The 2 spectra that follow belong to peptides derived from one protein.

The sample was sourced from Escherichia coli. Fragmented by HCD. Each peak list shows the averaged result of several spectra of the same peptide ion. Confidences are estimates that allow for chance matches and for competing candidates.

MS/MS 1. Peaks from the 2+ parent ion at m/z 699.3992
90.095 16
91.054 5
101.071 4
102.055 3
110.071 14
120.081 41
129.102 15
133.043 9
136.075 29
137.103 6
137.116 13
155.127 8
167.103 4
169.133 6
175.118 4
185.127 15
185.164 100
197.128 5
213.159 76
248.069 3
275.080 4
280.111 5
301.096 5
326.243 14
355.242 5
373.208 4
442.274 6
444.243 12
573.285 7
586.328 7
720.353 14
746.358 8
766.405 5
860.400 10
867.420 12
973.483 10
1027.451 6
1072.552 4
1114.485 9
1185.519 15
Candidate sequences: {"LVLVLNC(cam)GSSSLK(+8)": "99%"}
Identified fragments: immonium C(cam) (133.043), y1-H2O (137.116), y1 (155.127), a2 (185.164), b2 (213.159), int NC(cam) (275.080), b3 (326.243), y3 (355.242), y4 (442.274), y6 (586.328), y7 (746.358), y8 (860.400), y9 (973.483), y10 (1072.552)

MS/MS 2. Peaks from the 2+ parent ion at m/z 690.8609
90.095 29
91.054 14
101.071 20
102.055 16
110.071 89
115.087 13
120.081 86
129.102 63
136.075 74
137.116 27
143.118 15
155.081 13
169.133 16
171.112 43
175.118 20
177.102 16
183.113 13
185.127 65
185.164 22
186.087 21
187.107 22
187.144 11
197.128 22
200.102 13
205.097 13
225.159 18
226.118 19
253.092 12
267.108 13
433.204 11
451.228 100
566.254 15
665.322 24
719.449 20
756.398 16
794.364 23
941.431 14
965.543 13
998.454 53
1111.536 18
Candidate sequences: {"LGVLGFEVDHER(+10)": "99%"}
Identified fragments: immonium E (102.055), immonium H (110.071), immonium F (120.081), a2 (143.118), b2 (171.112), int GF-CO (177.102), y1 (185.127), int GF (205.097), int DH (253.092), int HE (267.108), int GFEV (433.204), y3 (451.228), y4 (566.254), y5 (665.322), y6 (794.364), y7 (941.431), y8 (998.454), y9 (1111.536)

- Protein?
  Acetate kinase (ackA, P0A6A3).

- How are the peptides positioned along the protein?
  LVLVLNCGSSSLK (5-17), LGVLGFEVDHER (349-360).

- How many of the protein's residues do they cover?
  25 of its 400 residues (6%).